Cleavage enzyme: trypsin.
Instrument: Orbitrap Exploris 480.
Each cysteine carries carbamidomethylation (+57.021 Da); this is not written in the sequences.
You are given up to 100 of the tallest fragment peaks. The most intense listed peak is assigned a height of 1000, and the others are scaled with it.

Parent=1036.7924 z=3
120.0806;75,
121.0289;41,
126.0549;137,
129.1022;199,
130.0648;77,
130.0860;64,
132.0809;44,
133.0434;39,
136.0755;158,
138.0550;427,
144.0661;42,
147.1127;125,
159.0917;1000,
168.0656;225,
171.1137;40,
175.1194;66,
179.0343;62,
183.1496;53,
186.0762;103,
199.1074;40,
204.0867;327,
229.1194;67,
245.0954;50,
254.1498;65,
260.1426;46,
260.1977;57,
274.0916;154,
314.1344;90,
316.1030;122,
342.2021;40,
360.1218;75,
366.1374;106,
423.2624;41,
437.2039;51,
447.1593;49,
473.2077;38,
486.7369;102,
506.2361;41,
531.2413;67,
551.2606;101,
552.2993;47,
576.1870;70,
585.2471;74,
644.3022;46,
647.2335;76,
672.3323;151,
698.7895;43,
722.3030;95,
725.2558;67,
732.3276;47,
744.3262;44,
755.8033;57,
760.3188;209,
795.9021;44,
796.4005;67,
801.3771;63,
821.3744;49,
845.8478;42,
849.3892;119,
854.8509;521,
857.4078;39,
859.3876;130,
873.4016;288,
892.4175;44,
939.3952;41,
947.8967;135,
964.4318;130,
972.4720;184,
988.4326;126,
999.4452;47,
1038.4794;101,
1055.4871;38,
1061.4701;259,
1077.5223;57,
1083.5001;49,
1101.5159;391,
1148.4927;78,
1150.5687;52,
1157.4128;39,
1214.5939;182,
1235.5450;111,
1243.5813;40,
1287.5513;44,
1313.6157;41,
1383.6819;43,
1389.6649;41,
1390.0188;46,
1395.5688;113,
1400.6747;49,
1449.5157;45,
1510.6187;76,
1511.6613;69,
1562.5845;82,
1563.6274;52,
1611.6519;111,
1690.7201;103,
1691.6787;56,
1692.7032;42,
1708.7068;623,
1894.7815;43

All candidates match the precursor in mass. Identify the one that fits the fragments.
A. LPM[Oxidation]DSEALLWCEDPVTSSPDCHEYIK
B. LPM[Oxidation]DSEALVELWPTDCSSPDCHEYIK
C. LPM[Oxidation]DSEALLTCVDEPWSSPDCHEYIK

B, namely LPM[Oxidation]DSEALVELWPTDCSSPDCHEYIK.

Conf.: 95%
Peaks accounted for: 159.09 = W immonium, 1708.71 = y14, 854.85 = y14^2, 1101.52 = b10, 873.40 = b8, 1061.47 = y8, 760.32 = b7, 129.10 = y1-H2O, 972.47 = b9, 1214.59 = b11, 136.08 = Y immonium, 672.33 = y5-NH3, 947.90 = y15^2, 964.43 = y7, 147.11 = y1, 849.39 = y6, 1395.57 = y11, 1611.65 = y13, 1235.55 = y10, 314.13 = internal PTD, 1148.49 = y9, 1510.62 = y12, 647.23 = internal PM[Oxidation]DSEA, 360.12 = internal PM[Oxidation]D, 229.12 = internal VE, 531.24 = y8^2, 130.09 = y1-NH3, 755.80 = y12^2, 260.20 = y2, 1691.68 = y14-NH3, 183.15 = a2, 245.10 = internal PM[Oxidation], 1083.50 = b10-H2O, 1400.67 = b12, 552.30 = y4, 732.33 = a7, 1894.78 = y15, 845.85 = y14-H2O^2, 939.40 = y15-NH3^2, 423.26 = y3, 342.20 = internal LVE, 199.11 = internal PT, 171.11 = internal PT-CO, 133.04 = C(cam) immonium, 473.21 = b4